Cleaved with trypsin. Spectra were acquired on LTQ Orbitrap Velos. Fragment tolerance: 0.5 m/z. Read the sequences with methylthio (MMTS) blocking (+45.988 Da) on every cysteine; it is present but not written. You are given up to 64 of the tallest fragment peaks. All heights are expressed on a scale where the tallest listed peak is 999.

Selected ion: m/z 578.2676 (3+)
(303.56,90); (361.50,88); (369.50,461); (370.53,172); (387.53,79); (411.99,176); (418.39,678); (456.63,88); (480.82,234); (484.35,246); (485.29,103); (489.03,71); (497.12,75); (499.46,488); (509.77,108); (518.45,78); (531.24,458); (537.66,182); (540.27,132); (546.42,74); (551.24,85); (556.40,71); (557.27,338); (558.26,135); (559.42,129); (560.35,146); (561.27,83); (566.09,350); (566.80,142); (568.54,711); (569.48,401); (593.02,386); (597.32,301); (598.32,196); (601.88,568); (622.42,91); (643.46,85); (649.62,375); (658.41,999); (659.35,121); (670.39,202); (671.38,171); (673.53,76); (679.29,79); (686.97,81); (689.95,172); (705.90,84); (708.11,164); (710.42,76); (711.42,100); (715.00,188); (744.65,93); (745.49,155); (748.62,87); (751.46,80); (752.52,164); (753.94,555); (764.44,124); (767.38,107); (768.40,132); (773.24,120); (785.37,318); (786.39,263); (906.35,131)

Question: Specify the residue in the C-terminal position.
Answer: That is arginine (R).

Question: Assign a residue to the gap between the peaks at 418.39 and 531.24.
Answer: For a gap of 112.85, the match is leucine or isoleucine (L/I), with residue mass 113.08.

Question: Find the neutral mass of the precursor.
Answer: Subtract 1.00728 from the m/z and multiply the result by 3: 1731.781 Da.

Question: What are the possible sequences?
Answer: CTHYGAPLANGALGEGR
Estimated confidence: 99%

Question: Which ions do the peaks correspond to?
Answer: 418.39 -> y4 | 531.24 -> y5 | 773.24 -> y8 | 387.53 -> y8^2 | 673.53 -> y14^2 | 551.24 -> b4 | 679.29 -> b6 | 480.82 -> b9^2 | 537.66 -> b10^2 | 566.09 -> b11^2 | 601.88 -> b12^2 | 658.41 -> b13^2 | 686.97 -> b14^2 | 751.46 -> b15^2

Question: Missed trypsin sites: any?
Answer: It has none.

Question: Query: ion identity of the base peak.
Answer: What appears at m/z 658.41 is b13^2, namely the first 13 residues (CTHYGAPLANGAL), charge 2+.

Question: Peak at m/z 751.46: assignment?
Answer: That's b15^2 at m/z 751.46, in other words the first 15 residues (CTHYGAPLANGALGE), charge 2+.